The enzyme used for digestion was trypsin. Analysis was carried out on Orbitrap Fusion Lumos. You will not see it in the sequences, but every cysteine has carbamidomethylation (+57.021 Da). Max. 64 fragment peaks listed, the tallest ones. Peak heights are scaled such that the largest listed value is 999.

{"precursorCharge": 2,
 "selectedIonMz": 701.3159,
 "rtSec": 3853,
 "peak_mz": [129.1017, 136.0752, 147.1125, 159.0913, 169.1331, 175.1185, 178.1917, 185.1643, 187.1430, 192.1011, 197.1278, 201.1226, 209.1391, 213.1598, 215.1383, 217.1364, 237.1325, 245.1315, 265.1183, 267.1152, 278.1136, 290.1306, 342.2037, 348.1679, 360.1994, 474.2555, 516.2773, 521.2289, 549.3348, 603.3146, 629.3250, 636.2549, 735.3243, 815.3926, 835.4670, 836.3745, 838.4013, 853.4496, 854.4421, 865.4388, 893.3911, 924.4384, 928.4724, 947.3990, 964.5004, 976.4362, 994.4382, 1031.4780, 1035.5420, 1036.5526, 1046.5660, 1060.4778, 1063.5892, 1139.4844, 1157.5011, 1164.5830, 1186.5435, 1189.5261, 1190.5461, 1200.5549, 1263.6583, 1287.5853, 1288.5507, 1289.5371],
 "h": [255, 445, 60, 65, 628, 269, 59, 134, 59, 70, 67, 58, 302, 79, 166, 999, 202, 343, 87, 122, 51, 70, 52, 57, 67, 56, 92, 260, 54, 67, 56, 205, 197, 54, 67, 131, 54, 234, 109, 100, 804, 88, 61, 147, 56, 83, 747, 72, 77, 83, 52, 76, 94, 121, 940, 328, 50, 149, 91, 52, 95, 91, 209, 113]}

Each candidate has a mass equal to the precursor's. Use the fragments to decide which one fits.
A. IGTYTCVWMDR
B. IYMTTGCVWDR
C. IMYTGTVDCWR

C (IMYTGTVDCWR).

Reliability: very high
Matched peaks: y1+ +R = 175.12, y3+ +CW = 521.23, y4+ +D = 636.25, y5+ +V = 735.32, y6+ +T = 836.37, y7+ +G = 893.39, y8+ +T = 994.44, y9+ +Y = 1157.50, y10+ +M = 1288.55, b2+ +IM = 245.13, y8-H2O+ = 976.44, y9-H2O+ = 1139.48, a2+ = 217.14, int. TV = 201.12, int. YT = 265.12, immonium Y = 136.08, immonium W = 159.09